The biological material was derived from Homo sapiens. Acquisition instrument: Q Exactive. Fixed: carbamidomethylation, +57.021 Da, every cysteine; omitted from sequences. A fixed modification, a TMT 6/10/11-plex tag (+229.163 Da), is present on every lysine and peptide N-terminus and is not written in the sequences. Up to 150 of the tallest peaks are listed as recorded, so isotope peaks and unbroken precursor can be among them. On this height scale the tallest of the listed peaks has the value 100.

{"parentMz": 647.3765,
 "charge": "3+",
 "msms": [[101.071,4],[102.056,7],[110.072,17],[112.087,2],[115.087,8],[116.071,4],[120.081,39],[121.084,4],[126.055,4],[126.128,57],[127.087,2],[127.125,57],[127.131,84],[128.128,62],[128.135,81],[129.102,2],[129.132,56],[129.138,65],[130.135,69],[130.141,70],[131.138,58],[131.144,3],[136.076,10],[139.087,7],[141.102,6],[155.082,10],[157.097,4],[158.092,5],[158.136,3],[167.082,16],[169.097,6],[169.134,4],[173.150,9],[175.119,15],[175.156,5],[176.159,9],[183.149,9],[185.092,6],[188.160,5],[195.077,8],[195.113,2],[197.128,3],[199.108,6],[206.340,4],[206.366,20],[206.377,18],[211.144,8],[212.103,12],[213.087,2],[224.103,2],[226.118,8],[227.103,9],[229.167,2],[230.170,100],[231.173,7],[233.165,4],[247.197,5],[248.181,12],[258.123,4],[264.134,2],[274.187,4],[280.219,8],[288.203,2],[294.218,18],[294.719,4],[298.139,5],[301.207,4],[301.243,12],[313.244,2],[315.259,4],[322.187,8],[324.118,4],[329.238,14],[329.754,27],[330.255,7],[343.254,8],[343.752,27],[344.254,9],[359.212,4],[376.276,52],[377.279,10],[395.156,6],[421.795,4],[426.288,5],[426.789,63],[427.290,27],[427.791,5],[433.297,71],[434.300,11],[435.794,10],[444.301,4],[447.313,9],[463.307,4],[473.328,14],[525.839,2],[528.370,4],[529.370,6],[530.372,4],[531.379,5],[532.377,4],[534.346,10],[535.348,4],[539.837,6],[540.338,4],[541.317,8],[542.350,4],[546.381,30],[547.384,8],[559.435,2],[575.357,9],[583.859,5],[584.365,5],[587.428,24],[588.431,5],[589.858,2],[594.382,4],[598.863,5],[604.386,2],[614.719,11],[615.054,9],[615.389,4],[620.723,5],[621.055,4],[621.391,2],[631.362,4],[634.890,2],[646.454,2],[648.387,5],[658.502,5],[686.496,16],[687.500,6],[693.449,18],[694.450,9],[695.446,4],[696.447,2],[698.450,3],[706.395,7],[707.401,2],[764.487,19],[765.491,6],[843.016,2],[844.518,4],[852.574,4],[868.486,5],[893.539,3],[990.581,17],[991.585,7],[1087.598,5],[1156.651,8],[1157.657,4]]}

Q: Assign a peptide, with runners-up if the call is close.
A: KVPS[+79.9663]PEAFLGK - high, 99%

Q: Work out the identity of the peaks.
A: y1 376.276; y2 433.297; y3 546.381; y4 693.449; y5 764.487; y7 990.581; b1 587.428; b1^2+ 294.218; b2 686.496; b2^2+ 343.752; y3-H2O 528.370; y9-H3PO4 1156.651; b4-H3PO4 852.574; b4-H3PO4^2+ 426.789; b6-H3PO4^2+ 539.837; b7-H3PO4^2+ 575.357; a1 559.435; a2 658.502; precursor-H3PO4^3+ 614.719; internal-VP-CO 169.134; internal-VP 197.128; internal-PE-CO 199.108; internal-PE 227.103; internal-PEA 298.139; imm. E 102.056; imm. F 120.081; intact tag 230.170; reporter ion 126.128; reporter ion 127.125; reporter ion 127.131; reporter ion 128.128; reporter ion 128.135; reporter ion 129.132; reporter ion 129.138; reporter ion 130.135; reporter ion 130.141; reporter ion 131.138; reporter ion 131.144; imm. F isotope 121.084; intact tag isotope 231.173; b1^2+ isotope 294.719; b2^2+ isotope 344.254; y1 isotope 377.279; b4-H3PO4^2+ isotope 427.290; b4-H3PO4^2+ 2nd isotope 427.791; y2 isotope 434.300; b6-H3PO4^2+ isotope 540.338; y3 isotope 547.384; b1 isotope 588.431; precursor-H3PO4^3+ isotope 615.054; precursor-H3PO4^3+ 2nd isotope 615.389; b2 isotope 687.500; y4 isotope 694.450; y4 2nd isotope 695.446; y4 3rd isotope 696.447; y5 isotope 765.491; y7 isotope 991.585; y9-H3PO4 isotope 1157.657